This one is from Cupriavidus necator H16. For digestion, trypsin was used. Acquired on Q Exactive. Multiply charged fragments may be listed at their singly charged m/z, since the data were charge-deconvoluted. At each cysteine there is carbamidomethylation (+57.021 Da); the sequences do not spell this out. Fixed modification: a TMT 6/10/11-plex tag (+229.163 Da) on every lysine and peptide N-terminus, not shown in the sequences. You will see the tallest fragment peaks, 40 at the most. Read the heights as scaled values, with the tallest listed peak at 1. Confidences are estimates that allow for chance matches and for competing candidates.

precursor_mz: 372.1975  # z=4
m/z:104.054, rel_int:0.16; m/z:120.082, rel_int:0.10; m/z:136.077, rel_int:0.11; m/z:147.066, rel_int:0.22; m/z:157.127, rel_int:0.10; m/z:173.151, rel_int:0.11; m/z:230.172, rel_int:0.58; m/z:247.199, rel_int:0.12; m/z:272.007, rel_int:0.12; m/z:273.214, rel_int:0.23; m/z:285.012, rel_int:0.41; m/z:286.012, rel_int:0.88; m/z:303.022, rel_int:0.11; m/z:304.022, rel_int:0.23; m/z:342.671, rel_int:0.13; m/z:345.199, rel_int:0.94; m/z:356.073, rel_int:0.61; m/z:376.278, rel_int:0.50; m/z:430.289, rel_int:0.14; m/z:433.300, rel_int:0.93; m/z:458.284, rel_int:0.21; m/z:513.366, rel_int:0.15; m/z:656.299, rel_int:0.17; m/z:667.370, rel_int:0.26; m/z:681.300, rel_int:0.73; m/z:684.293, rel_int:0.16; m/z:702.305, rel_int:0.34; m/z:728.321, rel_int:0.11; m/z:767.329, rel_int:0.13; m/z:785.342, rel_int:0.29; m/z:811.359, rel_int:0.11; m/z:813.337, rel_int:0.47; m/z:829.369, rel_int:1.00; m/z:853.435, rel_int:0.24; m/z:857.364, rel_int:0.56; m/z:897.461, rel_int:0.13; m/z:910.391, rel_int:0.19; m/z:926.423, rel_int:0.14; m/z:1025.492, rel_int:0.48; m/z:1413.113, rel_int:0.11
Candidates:
1) DLMTEPVGK and a calcium ion in place of two protons (+37.947 Da), position not fixed by the fragments - 90%
Source protein: Aconitate hydratase (acnA, Q0K8F1)
Location: 568-576
Organism: Cupriavidus necator
Fragment ions: 376.28 y1, 433.30 y2, 897.46 y6, 345.20 b1, 458.28 b2, 857.36 b5, 430.29 a2, 829.37 a5, 104.05 immonium M, 230.17 whole tag